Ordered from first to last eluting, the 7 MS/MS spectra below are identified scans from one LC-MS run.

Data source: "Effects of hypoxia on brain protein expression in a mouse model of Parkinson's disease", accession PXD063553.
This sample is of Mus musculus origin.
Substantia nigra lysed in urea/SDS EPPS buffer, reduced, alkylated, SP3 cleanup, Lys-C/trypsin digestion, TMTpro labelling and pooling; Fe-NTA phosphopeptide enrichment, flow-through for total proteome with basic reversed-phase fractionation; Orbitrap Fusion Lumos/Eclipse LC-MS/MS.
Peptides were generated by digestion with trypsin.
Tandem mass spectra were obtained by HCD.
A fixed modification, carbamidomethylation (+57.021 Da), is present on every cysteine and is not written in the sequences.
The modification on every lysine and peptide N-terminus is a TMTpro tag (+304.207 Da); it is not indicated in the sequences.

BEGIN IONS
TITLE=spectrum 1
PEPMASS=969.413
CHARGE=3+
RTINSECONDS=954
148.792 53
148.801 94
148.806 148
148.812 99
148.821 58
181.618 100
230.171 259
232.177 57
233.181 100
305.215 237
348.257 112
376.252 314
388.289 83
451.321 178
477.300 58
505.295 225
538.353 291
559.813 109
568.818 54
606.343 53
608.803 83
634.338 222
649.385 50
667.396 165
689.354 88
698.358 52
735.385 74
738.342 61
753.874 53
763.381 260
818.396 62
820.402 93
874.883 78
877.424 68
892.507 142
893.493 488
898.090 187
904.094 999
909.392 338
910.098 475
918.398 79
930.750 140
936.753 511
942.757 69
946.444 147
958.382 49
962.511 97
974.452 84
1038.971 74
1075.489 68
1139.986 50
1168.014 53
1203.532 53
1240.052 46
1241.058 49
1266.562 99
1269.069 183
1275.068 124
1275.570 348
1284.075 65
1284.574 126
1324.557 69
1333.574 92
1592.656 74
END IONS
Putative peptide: AEEEGGSEEEGS[Phospho]DRS[Phospho]PQ[Deamidated]ESK, probability 0.85; another sequence or form, probability 0.15
Formula: C98[13C]14H180N26[15N]4O55P2
Monoisotopic mass: 2905.2037 Da
Share of listed intensity explained: 44%
Assignments:
intact tag	305.215
a1	348.257
b1	376.252
y1	451.321
a2	477.300
b2	505.295
y2	538.353
y7-H3PO4²⁺	559.813
a3	606.343
y7²⁺	608.803
b3	634.338
y3-H2O	649.385
y3	667.396
a4	735.385
b4	763.381
b5	820.402
b14-H3PO4²⁺	874.883
b6	877.424
y5	893.493
precursor-H3PO4³⁺	936.753
b7-H2O	946.444
b15-H3PO4²⁺	958.382
y6-H3PO4	962.511
b8-H2O	1075.489
b10-H2O	1333.574
b13-H3PO4	1592.656

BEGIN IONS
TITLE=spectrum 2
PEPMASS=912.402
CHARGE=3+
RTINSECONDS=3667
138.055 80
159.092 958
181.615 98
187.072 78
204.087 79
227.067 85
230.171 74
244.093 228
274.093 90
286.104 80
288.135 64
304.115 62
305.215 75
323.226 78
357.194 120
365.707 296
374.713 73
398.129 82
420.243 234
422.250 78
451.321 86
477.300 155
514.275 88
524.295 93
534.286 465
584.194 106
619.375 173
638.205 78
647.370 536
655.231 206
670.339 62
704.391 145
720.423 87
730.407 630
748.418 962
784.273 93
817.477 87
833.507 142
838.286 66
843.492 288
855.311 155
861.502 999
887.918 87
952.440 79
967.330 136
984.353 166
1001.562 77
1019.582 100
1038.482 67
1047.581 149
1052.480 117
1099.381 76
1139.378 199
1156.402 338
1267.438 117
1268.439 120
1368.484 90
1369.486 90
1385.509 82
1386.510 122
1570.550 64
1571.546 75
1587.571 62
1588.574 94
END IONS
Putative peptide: DNLTLWTSDTQGDEAEAGEGGEN, carrying a sodium ion in place of a proton (+21.982 Da) at an undetermined site, probability 0.90
Assignments:
W immonium	159.092
GE internal	187.072
y2-H2O	244.093
TSD-H2O internal	286.104
WT internal	288.135
TSD internal	304.115
intact tag	305.215
b1	420.243
b2	534.286
y6	584.194
a3	619.375
y7-NH3	638.205
b3	647.370
y7	655.231
a4	720.423
b4-H2O	730.407
b4	748.418
y8	784.273
a5	833.507
y9-NH3	838.286
b5-H2O	843.492
y9	855.311
b5	861.502
y10-NH3	967.330
y10	984.353
a6	1019.582
b6	1047.581
y11	1099.381
y12-NH3	1139.378
y12	1156.402
y13-NH3	1267.438
y13-NH3+i	1268.439
y14-NH3	1368.484
y14-NH3+i	1369.486
y14	1385.509
y14+i	1386.510
y16-NH3	1570.550
y16-NH3+i	1571.546
y16	1587.571
y16+i	1588.574

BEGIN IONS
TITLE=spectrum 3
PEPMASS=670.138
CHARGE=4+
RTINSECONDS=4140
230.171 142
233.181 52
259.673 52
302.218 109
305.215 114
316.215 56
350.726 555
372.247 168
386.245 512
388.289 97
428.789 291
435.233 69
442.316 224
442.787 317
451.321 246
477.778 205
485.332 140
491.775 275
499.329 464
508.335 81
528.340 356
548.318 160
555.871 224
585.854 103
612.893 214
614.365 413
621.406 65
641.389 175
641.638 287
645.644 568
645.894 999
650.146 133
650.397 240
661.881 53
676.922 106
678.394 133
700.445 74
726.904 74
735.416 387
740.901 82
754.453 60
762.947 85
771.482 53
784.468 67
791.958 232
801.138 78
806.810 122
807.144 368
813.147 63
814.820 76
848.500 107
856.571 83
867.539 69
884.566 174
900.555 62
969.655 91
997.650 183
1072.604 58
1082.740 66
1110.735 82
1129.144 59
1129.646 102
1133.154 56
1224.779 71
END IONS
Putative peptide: RGIS[Phospho]ALLLNQGN[Deamidated]GDKK, probability 0.90
Formula: C95[13C]21H201N26[15N]6O36P
Monoisotopic mass: 2676.5146 Da
Share of listed intensity explained: 67%
Assignments:
b2²⁺	259.673
intact tag	305.215
b3²⁺	316.215
b4-H3PO4²⁺	350.726
b5-H3PO4²⁺	386.245
b5²⁺	435.233
y2²⁺	442.316
b6-H3PO4²⁺	442.787
y1	451.321
b6²⁺	491.775
b7-H3PO4²⁺	499.329
y4²⁺	528.340
b7²⁺	548.318
b8-H3PO4²⁺	555.871
y5²⁺	585.854
b9-H3PO4²⁺	612.893
y6²⁺	614.365
precursor-H3PO4⁴⁺	645.644
precursor-H3PO4⁴⁺+i	645.894
b9²⁺	661.881
b10-H3PO4²⁺	676.922
y7²⁺	678.394
b4-H3PO4	700.445
y8-NH3²⁺	726.904
y8²⁺	735.416
b12-H3PO4²⁺	762.947
b5-H3PO4	771.482
y9²⁺	791.958
y10²⁺	848.500
b6-H3PO4	884.566
b7-H3PO4	997.650
b8-H3PO4	1110.735
b9-H3PO4	1224.779

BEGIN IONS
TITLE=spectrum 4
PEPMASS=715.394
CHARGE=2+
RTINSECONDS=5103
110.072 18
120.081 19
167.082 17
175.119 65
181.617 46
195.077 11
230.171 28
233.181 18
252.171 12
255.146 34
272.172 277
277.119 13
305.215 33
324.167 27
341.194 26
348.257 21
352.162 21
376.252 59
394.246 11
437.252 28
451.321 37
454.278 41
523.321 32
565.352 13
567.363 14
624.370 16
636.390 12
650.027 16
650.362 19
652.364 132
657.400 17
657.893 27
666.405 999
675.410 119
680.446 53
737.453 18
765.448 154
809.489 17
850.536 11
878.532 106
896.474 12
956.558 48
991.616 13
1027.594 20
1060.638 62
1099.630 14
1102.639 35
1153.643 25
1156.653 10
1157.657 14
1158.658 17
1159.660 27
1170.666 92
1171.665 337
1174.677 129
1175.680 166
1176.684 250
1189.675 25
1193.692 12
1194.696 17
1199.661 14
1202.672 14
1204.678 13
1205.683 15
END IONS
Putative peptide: AFELILS[Phospho]PR, probability 0.99
Formula: C57[13C]7H106N13[15N]2O19P
Monoisotopic mass: 1428.7703 Da
Share of listed intensity explained: 57%
Assignments:
F immonium	120.081
y1	175.119
y2-NH3	255.146
y2	272.172
FE internal	277.119
intact tag	305.215
y5-H2O²⁺	324.167
y3-H3PO4	341.194
a1	348.257
b1	376.252
y4-H3PO4	454.278
b2	523.321
y5-H3PO4	567.363
a3	624.370
b3	652.364
precursor-H3PO4²⁺	666.405
y6-H3PO4	680.446
a4	737.453
b4	765.448
y7-H3PO4	809.489
a5	850.536
b5	878.532
y8-H3PO4	956.558
b6	991.616
b7-H3PO4	1060.638

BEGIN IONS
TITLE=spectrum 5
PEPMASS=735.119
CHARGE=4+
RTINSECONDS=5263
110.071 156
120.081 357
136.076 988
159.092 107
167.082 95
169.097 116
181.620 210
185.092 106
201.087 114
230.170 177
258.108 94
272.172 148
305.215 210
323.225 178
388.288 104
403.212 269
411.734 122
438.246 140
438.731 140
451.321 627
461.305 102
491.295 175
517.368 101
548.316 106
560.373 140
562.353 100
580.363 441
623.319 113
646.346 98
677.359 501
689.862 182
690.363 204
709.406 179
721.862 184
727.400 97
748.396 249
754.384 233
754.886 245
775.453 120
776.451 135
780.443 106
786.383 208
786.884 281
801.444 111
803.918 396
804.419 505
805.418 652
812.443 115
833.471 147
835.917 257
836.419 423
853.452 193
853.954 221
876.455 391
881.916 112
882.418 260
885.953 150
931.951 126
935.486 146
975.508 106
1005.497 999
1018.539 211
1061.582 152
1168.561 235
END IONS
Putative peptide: WGEAGAEYVVESTGVFTTM[Oxidation]EK plus a sodium ion in place of a proton (+21.982 Da), site not determined, probability 0.90
Assignments:
F immonium	120.081
Y immonium	136.076
W immonium	159.092
EA internal	201.087
GEA internal	258.108
intact tag	305.215
y1	451.321
b1	491.295
b2	548.316
y2-H2O	562.353
y2	580.363
b3	677.359
y3	727.400
b4	748.396
y11-CH4SO²⁺	754.384
y11-CH4SO²⁺+i	754.886
y11²⁺	786.383
y11²⁺+i	786.884
y12-CH4SO²⁺	803.918
y12-CH4SO²⁺+i	804.419
b5	805.418
y12²⁺	835.917
y12²⁺+i	836.419
b6	876.455
b7	1005.497
b8	1168.561

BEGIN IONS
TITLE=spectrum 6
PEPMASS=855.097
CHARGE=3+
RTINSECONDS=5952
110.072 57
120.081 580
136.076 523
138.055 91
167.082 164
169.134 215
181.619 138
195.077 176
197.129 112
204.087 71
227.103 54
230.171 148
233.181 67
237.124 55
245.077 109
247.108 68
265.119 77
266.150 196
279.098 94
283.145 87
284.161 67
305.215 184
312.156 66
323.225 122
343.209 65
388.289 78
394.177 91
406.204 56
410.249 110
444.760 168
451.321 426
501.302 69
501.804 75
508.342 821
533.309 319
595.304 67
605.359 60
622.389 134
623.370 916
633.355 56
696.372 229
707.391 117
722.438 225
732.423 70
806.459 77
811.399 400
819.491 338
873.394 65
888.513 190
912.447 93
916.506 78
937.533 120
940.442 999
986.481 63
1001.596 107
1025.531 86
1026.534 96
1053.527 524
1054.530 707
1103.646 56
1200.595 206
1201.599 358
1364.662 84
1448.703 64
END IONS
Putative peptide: PMYDEIFYTLS[Phospho]PVDGK, probability 0.99
Formula: C103[13C]14H178N19[15N]4O36PS
Monoisotopic mass: 2562.2614 Da
Share of listed intensity explained: 70%
Assignments:
F immonium	120.081
Y immonium	136.076
PV-CO internal	169.134
PV internal	197.129
YT-CO internal	237.124
DE internal	245.077
YT-H2O internal	247.108
YT internal	265.119
YD internal	279.098
intact tag	305.215
PVD internal	312.156
y5²⁺	410.249
y6-H3PO4²⁺	444.760
y1	451.321
y7-H3PO4²⁺	501.302
y7-H3PO4²⁺+i	501.804
y2	508.342
b2	533.309
y3-H2O	605.359
y3	623.370
y9-H3PO4²⁺	633.355
b3	696.372
y4	722.438
b4	811.399
y5	819.491
y6-H3PO4	888.513
a5	912.447
b5	940.442
y6	986.481
y7-H3PO4	1001.596
a6	1025.531
a6+i	1026.534
b6	1053.527
b7	1200.595

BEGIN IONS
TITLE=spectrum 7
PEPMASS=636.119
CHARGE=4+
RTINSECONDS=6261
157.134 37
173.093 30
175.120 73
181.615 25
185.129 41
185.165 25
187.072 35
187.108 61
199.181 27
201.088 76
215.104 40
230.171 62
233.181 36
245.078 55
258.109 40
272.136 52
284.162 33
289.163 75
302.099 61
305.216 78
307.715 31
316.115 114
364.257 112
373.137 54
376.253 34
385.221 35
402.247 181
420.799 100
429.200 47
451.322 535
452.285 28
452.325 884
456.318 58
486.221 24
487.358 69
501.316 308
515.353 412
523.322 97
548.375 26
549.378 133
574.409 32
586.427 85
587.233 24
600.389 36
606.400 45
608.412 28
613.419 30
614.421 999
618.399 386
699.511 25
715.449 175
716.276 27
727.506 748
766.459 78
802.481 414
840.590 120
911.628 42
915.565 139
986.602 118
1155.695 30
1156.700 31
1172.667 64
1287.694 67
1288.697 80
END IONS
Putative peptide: PLVIIAEDVDGEALSTLVLNR, probability 0.99
Formula: C107[13C]7H194N26[15N]2O36
Monoisotopic mass: 2540.4386 Da
Share of listed intensity explained: 63%
Assignments:
IA-CO internal	157.134
AE-CO internal	173.093
y1	175.120
IA internal	185.129
GE internal	187.072
DV-CO internal	187.108
AE internal	201.088
DV internal	215.104
ED internal	245.078
GEA internal	258.109
y2-NH3	272.136
y2	289.163
DGE internal	302.099
intact tag	305.216
AED internal	316.115
DGEA internal	373.137
y3-NH3	385.221
y3	402.247
IAED internal	429.200
a2	487.358
y4	501.316
b2	515.353
a3	586.427
b3	614.421
a4	699.511
y6	715.449
b4	727.506
y7	802.481
b5	840.590
b6	911.628
y8	915.565
y9	986.602
b8	1155.695
b8+i	1156.700
y11	1172.667
y12	1287.694
y12+i	1288.697